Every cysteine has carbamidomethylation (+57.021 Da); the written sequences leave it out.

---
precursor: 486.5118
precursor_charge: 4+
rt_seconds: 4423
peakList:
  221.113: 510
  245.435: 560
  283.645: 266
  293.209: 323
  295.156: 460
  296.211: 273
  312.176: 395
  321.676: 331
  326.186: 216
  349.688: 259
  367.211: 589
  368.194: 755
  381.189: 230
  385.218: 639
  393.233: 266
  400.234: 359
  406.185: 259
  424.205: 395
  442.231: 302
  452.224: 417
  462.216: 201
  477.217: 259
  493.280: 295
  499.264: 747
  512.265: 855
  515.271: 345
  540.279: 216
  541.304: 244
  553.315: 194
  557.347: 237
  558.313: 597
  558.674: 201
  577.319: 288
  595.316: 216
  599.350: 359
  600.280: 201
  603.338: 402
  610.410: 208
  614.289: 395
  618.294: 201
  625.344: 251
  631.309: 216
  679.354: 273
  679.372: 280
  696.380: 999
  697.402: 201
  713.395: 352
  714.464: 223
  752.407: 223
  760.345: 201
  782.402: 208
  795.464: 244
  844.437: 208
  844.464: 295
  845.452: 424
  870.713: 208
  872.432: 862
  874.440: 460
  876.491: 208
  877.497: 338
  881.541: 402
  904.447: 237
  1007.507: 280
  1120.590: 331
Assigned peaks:
- 221.113: y3++
- 295.156: y2-NH3
- 312.176: y2
- 385.218: internal IRD
- 499.264: internal NIRD
- 512.265: y4
- 515.271: b4
- 625.344: y5
- 679.354: y6-NH3
- 696.380: y6
- 844.437: a7
- 872.432: b7
First choice: MNIRDLEYLVALAEHR (confidence 0.90)
Formula: C85H139N25O25S; Calculated monoisotopic mass: 1942.0095 Da; Matched intensity: 29%; Backbone bonds with an ion: 7 of 15; Residues whose order the peaks leave open: M1-R4, D5-E7, Y8-V10, H15-R16

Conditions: Proteins were digested with trypsin.